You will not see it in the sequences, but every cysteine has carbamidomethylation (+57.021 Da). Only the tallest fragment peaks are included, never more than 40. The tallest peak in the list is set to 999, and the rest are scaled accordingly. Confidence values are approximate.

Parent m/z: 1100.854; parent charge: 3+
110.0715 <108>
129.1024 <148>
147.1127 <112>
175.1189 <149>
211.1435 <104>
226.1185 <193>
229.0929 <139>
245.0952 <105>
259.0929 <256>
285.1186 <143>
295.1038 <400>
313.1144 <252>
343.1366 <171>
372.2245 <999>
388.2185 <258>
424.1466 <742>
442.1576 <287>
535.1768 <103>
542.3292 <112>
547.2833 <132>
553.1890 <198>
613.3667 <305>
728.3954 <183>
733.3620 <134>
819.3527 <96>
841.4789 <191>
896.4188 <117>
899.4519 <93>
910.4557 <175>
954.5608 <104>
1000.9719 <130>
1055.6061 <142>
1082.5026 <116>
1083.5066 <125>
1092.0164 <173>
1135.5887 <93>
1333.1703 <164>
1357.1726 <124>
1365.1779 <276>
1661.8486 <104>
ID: GNGTEEPMDTTSAVIHSENFQTLLDAGLPQK
Confidence: probable
Modified residues: none
Explained intensity: 41%
Protein: Heterogeneous nuclear ribonucleoprotein Q (SYNCRIP, O60506)
Position in protein: 8-38
Neutral mass: 3299.540 Da
Stretches of unproven order: G1-G3, T4-E6, P7-I15, H16-Q21, G27-L28, P29-Q30
Explained peaks: 372.22: y3+, 613.37: y6+, 442.16: b5-NH3+, 313.11: b4-NH3+, 841.48: y8+, 728.40: y7+, 129.10: y1-H2O+, 1055.61: y10+, 229.09: b3+, 1357.17: y25++, 147.11: y1+, 542.33: y5+, 110.07: imm H, 954.56: y9+, 899.45: y16++

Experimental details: The sample material stems from Homo sapiens. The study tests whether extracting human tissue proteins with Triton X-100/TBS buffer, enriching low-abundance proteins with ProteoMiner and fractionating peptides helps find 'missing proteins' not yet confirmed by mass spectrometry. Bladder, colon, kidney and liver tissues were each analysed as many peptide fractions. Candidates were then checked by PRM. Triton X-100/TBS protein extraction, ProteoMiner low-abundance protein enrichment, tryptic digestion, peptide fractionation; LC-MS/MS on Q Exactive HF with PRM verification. Recorded for this sample: material: bladder tissue; method: LC-MS/MS, Q Exactive HF. Method used for fragmentation: HCD.